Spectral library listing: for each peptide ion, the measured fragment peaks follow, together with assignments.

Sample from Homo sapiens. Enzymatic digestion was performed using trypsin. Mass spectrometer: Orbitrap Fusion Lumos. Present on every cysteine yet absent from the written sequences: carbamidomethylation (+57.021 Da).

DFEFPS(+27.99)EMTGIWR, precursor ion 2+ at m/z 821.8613
136.075	8	?
140.358	3	?
141.102	3	?
147.112	3	?
159.091	10	imm. W
169.096	3	?
173.128	3	?
175.118	10	y1
178.216	24	?
183.349	3	?
185.092	4	?
185.129	3	?
185.164	6	?
199.070	3	?
201.122	4	?
211.876	3	?
213.159	4	?
216.097	15	?
217.133	4	int(FP-CO)
231.112	4	?
235.107	69	a2
245.090	4	b2-H2O
245.128	6	int(FP)
249.122	6	int(FE-CO)
250.118	10	?
263.102	40	b2
277.117	5	int(FE)
279.133	5	?
296.123	3	?
298.212	3	?
361.199	7	y2
363.165	4	?
374.170	5	int(EFP)
392.144	30	b3
398.835	3	?
445.208	9	?
487.265	4	?
517.272	4	?
531.305	5	y4
544.278	9	?
552.763	11	y9²⁺
558.254	16	?
626.303	4	y10²⁺
632.350	3	y5
659.874	3	?
732.412	7	?
763.394	6	y6
803.483	4	?
892.440	6	y7
898.394	6	?
930.529	5	?
946.557	6	?
962.475	4	?
1007.464	16	y8
1058.506	35	?
1084.568	14	?
1085.558	5	?
1104.513	100	y9
1166.635	5	?
1167.663	6	?
1251.587	19	y10
Estimated confidence: probable